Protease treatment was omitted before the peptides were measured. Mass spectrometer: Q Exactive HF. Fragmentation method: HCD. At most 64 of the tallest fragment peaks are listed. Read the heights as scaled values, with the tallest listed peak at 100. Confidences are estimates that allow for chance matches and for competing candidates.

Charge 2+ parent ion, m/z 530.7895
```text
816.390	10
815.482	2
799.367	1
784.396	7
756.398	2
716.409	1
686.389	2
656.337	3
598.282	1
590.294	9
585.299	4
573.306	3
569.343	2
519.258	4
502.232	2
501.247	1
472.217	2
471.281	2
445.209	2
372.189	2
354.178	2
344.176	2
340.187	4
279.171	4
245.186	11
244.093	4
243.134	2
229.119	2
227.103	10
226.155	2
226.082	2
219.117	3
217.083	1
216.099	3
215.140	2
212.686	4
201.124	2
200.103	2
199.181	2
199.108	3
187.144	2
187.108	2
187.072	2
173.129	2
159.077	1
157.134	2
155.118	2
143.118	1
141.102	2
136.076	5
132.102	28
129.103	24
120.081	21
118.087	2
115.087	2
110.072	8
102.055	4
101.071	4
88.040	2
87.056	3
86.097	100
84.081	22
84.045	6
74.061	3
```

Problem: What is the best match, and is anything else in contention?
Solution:
* NEKFAPELL 99%

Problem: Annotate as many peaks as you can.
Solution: 84.045 immonium E-H2O, 84.081 immonium K-NH3, 86.097 immonium L/I, 87.056 a1, 102.055 immonium E, 120.081 immonium F, 132.102 y1, 199.108 internal PE-CO, 215.140 internal EL-CO, 216.099 a2, 226.082 b2-H2O, 227.103 internal PE, 243.134 internal EL, 244.093 b2, 245.186 y2, 340.187 internal PEL, 344.176 b6^2, 354.178 b3-H2O, 372.189 b3, 445.209 internal FAPE, 471.281 y4, 501.247 b4-H2O, 502.232 b4-NH3, 519.258 b4, 590.294 b5, 799.367 b7-NH3, 816.390 b7
Probable co-eluting peptide: REGEIAQFL (2+), giving 279.171 y2, 472.217 b4, 585.299 b5, 656.337 b6, 784.396 b7